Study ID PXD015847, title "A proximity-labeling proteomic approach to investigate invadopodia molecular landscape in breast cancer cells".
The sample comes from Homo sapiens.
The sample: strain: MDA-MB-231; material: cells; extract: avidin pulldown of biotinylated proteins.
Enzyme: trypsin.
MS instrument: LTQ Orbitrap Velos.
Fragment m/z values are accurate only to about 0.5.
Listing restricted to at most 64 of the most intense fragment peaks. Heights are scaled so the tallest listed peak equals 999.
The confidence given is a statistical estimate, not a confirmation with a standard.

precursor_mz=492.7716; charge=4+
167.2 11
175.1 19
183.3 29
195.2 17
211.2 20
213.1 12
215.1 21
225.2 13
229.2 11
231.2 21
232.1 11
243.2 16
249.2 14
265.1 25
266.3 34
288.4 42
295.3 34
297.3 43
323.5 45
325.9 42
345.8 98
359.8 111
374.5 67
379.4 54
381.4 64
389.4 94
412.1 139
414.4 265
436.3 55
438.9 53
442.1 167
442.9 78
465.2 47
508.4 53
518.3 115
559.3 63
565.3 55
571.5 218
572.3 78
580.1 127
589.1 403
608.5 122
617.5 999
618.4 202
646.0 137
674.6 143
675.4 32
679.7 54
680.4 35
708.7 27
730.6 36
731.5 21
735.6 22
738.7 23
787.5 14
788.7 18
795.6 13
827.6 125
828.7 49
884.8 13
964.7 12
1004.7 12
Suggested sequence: KHLE(cam)INPDHPIVETLR (0.30); alternatively (cam)-KHLEINPDHPIVETLR (0.20); alternatively KH(cam)LEINPDHPIVETLR (0.10); alternatively other (0.40)
Ions assigned (best match):
167.2 11 ?
175.1 19 ?
183.3 29 ?
195.2 17 ?
211.2 20 ?
213.1 12 ?
215.1 21 ?
225.2 13 ?
229.2 11 ?
231.2 21 ?
232.1 11 ?
243.2 16 ?
249.2 14 ?
265.1 25 ?
266.3 34 b2
288.4 42 y2
295.3 34 ?
297.3 43 ?
323.5 45 ?
325.9 42 ?
345.8 98 ?
359.8 111 ?
374.5 67 ?
379.4 54 b3
381.4 64 ?
389.4 94 y3
412.1 139 ?
414.4 265 y7(2+)
436.3 55 ?
438.9 53 ?
442.1 167 ?
442.9 78 ?
465.2 47 ?
508.4 53 ?
518.3 115 y4
559.3 63 ?
565.3 55 b4
571.5 218 b9(2+)
572.3 78 ?
580.1 127 y10-18(2+)
589.1 403 y10(2+)
608.5 122 ?
617.5 999 y5
618.4 202 y5 isotope
646.0 137 y11(2+)
674.6 143 ?
675.4 32 ?
679.7 54 ?
680.4 35 ?
708.7 27 ?
730.6 36 y6
731.5 21 y6 isotope
735.6 22 ?
738.7 23 ?
787.5 14 ?
788.7 18 ?
795.6 13 ?
827.6 125 y7
828.7 49 y7 isotope
884.8 13 ?
964.7 12 y8
1004.7 12 ?